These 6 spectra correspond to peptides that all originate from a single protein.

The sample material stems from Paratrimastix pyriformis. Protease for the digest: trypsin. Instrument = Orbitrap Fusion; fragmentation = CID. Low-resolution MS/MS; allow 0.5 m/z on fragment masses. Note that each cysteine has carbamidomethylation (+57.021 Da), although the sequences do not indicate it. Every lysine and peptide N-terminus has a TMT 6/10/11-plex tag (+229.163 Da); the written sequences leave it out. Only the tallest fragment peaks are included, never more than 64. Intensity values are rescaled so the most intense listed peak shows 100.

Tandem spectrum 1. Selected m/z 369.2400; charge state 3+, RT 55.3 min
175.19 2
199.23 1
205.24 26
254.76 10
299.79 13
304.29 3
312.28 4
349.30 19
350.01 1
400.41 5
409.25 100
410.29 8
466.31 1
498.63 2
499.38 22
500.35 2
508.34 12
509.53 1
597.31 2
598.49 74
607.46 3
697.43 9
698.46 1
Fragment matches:
y1 +R	175.19
y2 +H	312.28
y3 +P	409.25
y3^2+	205.24
y4 +V	508.34
y4^2+	254.76
y5 +V	607.46
y5^2+	304.29
b2 +AV	400.41
b3 +V	499.38
b4 +V	598.49
b4^2+	299.79
b5 +V	697.43
b5^2+	349.30
y3 isotope	410.29
b3 isotope	500.35
y4 isotope	509.53
b5 isotope	698.46
Putative peptide: AVVVVPHR
Confidence: 99%
Next best: -

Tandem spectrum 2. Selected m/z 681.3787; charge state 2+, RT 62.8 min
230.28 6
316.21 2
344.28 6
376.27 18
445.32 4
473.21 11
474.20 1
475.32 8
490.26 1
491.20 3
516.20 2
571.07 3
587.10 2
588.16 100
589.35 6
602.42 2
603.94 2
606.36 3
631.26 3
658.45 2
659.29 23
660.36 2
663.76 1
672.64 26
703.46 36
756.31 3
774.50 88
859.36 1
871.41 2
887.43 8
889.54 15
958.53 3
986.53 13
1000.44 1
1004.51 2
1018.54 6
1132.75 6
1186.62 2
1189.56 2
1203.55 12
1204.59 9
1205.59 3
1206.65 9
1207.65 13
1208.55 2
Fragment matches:
y1 +K	376.27
y2 +V	475.32
y3 +M	606.36
y4 +P	703.46
y5 +A	774.50
y6 +D	889.54
y7 +E	1018.54
b1 +N	344.28
b2 +E	473.21
b3 +D	588.16
b4 +A	659.29
b5 +P	756.31
b6 +M	887.43
b7 +V	986.53
y6-H2O	871.41
a1	316.21
a4	631.26
a7	958.53
precursor-H2O^2+	672.64
b2 isotope	474.20
b4 isotope	660.36
Putative peptide: NEDAPMVK
Confidence: 99%
Next best: -

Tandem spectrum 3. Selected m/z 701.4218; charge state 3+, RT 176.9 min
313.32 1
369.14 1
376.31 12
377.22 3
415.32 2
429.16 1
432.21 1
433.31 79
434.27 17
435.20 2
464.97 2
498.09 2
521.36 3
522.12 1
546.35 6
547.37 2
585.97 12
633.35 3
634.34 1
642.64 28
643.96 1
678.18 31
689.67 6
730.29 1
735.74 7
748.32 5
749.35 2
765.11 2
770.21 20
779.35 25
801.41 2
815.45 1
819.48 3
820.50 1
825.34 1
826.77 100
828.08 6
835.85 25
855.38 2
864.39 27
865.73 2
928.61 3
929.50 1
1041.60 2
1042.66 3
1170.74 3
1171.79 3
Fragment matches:
y1 +K	376.31
y2 +G	433.31
y3 +L	546.35
y5 +DS	748.32
y6 +A	819.48
b7	928.61
b8 +L	1041.60
b8^2+	521.36
b9 +E	1170.74
b9^2+	585.97
b10^2+ +I	642.64
b11^2+ +A	678.18
b13^2+ +DS	779.35
b14^2+ +L	835.85
b15^2+ +G	864.39
y2-H2O	415.32
b13-H2O^2+	770.21
b14-H2O^2+	826.77
y1 isotope	377.22
y2 isotope	434.27
y3 isotope	547.37
y5 isotope	749.35
y6 isotope	820.50
b7 isotope	929.50
b9 isotope	1171.79
Putative peptide: VGTLNTLLEIADSLGK
Confidence: 99%
Next best: -

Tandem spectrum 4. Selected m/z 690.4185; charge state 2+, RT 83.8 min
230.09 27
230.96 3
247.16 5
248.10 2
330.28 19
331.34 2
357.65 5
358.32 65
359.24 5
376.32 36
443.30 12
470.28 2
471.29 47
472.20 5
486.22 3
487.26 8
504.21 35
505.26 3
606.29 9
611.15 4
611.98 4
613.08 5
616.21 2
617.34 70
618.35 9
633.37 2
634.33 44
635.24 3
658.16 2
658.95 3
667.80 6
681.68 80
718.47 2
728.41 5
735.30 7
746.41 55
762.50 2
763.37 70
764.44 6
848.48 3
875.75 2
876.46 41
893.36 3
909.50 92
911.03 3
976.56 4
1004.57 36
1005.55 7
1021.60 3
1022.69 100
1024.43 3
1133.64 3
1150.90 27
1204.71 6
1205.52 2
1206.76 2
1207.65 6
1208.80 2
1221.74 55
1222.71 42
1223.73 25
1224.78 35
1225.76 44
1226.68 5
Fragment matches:
y1 +K	376.32
y2 +Q	504.21
y3 +L	617.34
y4 +E	746.41
y5 +Y	909.50
y6 +L	1022.69
b2 +QL	471.29
b3 +Y	634.33
b4 +E	763.37
b5 +L	876.46
b6 +Q	1004.57
y2-H2O	486.22
y2-NH3	487.26
y4-H2O	728.41
b3-H2O	616.21
a1	330.28
a2	443.30
a3	606.29
a5	848.48
a6	976.56
b1 or y1-H2O	358.32
precursor-H2O^2+	681.68
b2 isotope	472.20
y2 isotope	505.26
y3 isotope	618.35
b3 isotope	635.24
b4 isotope	764.44
Putative peptide: QLYELQK
Confidence: 99%
Next best: -

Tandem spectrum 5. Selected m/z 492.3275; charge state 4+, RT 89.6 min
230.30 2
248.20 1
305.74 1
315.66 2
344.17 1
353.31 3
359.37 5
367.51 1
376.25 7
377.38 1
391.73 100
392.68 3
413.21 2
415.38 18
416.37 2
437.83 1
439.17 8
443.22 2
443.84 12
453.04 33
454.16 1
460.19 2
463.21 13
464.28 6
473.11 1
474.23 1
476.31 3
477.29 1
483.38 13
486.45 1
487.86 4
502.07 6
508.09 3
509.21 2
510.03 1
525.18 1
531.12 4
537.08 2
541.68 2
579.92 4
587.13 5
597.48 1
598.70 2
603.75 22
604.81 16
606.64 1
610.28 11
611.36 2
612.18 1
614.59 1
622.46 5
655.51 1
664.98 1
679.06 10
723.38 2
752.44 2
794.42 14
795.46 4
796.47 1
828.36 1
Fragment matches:
y1 +K	376.25
y2 +S	463.21
y3 +F	610.28
y4 +L	723.38
y5 +A	794.42
b4^3+	391.73
b5^2+ +A	622.46
b5^3+	415.38
b6^2+ +L	679.06
b6^3+	453.04
y1 isotope	377.38
y2 isotope	464.28
y3 isotope	611.36
y5 isotope	795.46
Putative peptide: KKLDALFSK
Confidence: 99%
Next best: -

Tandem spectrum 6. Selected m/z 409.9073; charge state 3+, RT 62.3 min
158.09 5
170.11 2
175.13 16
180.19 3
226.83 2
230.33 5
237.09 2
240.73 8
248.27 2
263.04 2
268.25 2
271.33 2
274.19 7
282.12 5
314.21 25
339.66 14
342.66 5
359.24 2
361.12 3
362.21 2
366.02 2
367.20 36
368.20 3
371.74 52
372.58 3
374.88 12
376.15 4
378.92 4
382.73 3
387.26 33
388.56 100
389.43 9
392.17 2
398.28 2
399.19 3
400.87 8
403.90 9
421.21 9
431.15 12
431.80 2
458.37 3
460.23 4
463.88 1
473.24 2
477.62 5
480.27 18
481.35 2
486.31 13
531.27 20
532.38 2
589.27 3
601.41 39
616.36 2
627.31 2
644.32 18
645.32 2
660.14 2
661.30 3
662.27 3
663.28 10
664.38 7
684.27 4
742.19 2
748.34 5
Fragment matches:
y1 +R	175.13
y2 +V	274.19
y3 +L	387.26
y4 +V	486.31
y5 +D	601.41
y6 +M(ox)	748.34
y6^2+	374.88
y7^2+ +L	431.15
b1 +H	367.20
b2 +L	480.27
b2^2+	240.73
b3^2+ +M(ox)	314.21
b4^2+ +D	371.74
b5^2+ +V	421.21
y1-NH3	158.09
precursor-H2O^3+	403.90
b1 isotope	368.20
b2 isotope	481.35
Putative peptide: HLM(ox)DVLVR
Confidence: 99%
Next best: -

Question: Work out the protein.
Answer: V-type proton ATPase subunit C (PAPYR_2569, A0ABQ8USQ3).

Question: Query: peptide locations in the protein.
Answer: VGTLNTLLEIADSLGK (42-57), QLYELQK (72-78), NEDAPMVK (79-86), KKLDALFSK (258-266), AVVVVPHR (310-317), HLMDVLVR (322-329).

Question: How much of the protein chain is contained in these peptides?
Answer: 56 of 385 residues; coverage 15%.